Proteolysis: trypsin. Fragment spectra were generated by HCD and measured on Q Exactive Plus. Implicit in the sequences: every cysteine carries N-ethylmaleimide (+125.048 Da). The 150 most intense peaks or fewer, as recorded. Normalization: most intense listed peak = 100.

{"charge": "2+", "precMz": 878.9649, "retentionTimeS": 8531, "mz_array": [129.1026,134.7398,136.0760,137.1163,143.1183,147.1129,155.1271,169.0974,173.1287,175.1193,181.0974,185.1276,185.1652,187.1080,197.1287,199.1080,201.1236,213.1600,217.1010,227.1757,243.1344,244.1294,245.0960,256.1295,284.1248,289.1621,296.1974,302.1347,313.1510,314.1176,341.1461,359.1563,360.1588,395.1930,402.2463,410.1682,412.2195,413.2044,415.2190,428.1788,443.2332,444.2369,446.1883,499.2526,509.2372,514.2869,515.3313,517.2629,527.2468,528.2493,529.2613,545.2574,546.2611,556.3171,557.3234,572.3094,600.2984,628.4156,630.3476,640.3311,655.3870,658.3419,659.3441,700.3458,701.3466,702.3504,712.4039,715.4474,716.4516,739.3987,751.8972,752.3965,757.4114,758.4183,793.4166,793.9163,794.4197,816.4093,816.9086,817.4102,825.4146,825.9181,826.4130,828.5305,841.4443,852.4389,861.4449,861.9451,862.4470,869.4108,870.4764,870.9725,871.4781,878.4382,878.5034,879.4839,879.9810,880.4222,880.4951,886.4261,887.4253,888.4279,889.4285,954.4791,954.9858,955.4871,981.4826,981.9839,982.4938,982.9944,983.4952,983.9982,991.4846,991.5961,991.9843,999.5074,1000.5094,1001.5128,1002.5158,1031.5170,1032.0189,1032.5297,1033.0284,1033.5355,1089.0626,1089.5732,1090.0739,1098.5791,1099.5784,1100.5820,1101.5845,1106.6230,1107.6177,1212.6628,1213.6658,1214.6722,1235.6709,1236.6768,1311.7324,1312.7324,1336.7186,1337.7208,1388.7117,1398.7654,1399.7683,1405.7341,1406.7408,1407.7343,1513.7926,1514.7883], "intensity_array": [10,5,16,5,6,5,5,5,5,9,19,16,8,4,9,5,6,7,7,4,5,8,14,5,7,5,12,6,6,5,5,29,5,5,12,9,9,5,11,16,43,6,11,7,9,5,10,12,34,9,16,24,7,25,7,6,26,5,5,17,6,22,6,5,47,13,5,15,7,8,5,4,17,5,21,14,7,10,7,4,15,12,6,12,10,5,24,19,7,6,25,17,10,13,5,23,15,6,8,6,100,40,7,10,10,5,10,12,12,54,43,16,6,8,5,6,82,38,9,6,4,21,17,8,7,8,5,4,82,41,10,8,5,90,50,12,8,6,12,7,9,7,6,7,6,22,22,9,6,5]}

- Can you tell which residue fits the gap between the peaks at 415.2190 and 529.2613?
  Peak-to-peak difference 114.0423; matches asparagine (N), residue mass 114.0429.

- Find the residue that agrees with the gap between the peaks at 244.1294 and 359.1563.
  A residue mass of 115.0269, that of aspartate (D), matches the observed gap of 115.0269.

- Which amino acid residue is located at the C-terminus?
  R = arginine.

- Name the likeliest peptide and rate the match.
  1. SGVDSVIVLWTANTER(+10) (99%)

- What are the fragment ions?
  - y7, 887.4253
- y10, 1212.6628
- y9, 1099.5784
- y8, 1000.5094
- y10 13C, 1213.6658
- y6, 701.3466
- y9 13C, 1100.5820
- y7 13C, 888.4279
- y8 13C, 1001.5128
- b6-H2O, 527.2468
- b4, 359.1563
- y5, 600.2984
- b6, 545.2574
- b7, 658.3419
- b8, 757.4114
- b7-H2O, 640.3311
- y4, 529.2613
- y1, 185.1276
- b5-H2O, 428.1788
- y6 13C, 702.3504
- a6, 517.2629
- y10 13C2, 1214.6722
- y11, 1311.7324
- b5, 446.1883
- y3, 415.2190
- y9 13C2, 1101.5845
- b6-H2O 13C, 528.2493
- y8 13C2, 1002.5158
- b3, 244.1294
- int VI-CO, 185.1652
- b8-H2O, 739.3987
- int VI, 213.1600
- int VDS-H2O, 284.1248
- y11 13C, 1312.7324
- y12, 1398.7654
- b6 13C, 546.2611
- y7 13C2, 889.4285
- y13, 1513.7926
- b7 13C, 659.3441
- y7-H2O, 869.4108
- int VDS, 302.1347
- y12 13C, 1399.7683
- a7, 630.3476
- b4 13C, 360.1588
- b8 13C, 758.4183
- int SV-H2O, 169.0974
- b4-H2O, 341.1461
- y13 13C, 1514.7883
- int SV, 187.1080

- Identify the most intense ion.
  m/z 887.4253: y7, the last 7 residues (WTANTER), charge 1+.

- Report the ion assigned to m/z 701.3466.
  The peak at m/z 701.3466 is the ion y6, which here means the last 6 residues (TANTER), charge 1+.

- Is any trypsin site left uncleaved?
  None present.